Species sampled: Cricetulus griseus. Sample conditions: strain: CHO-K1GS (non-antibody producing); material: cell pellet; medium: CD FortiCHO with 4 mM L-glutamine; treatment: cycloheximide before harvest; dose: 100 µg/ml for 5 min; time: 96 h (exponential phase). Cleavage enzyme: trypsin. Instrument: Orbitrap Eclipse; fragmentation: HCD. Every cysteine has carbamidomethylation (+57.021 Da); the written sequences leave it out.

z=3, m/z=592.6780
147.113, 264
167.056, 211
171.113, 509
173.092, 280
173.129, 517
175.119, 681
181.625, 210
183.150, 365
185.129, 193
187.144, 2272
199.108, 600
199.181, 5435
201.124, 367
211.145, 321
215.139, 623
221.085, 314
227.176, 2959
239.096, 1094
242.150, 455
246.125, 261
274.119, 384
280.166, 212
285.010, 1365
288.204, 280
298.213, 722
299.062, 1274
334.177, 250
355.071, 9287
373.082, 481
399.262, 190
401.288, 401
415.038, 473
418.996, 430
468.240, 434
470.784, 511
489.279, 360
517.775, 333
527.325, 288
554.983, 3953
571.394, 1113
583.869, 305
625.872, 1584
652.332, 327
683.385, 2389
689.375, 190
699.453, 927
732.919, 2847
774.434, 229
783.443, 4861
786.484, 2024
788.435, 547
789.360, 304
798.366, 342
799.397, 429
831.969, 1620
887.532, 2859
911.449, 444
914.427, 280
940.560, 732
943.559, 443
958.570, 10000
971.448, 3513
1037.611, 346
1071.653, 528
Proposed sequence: IPTVDGRPPGLALGTGVR
Assignment confidence: 99%
Modifications: none
Backbone bonds with an ion: 10 of 17
Stretches of unproven order: G6-R7, P9-G10, L11-L13, G14-V17
Peak assignments: 175.119 = y1 | 183.150 = a2 | 211.145 = b2 | 242.150 = int. GLA | 470.784 = y10^2 | 489.279 = y5 | 554.983 = y17^3 | 625.872 = y13^2 | 683.385 = y14^2 | 732.919 = y15^2 | 774.434 = y16-18^2 | 783.443 = y16^2 | 786.484 = y8 | 831.969 = y17^2 | 940.560 = y10 | 1037.611 = y11
Likely interfering peptide: IIATSQGLLIR, 2+, precursor 592.87. Ions: 227.176 = b2 | 288.204 = y2 | 298.213 = b3 | 399.262 = b4 | 401.288 = y3 | 571.394 = y5 | 699.453 = y6 | 887.532 = y8 | 958.570 = y9 | 1071.653 = y10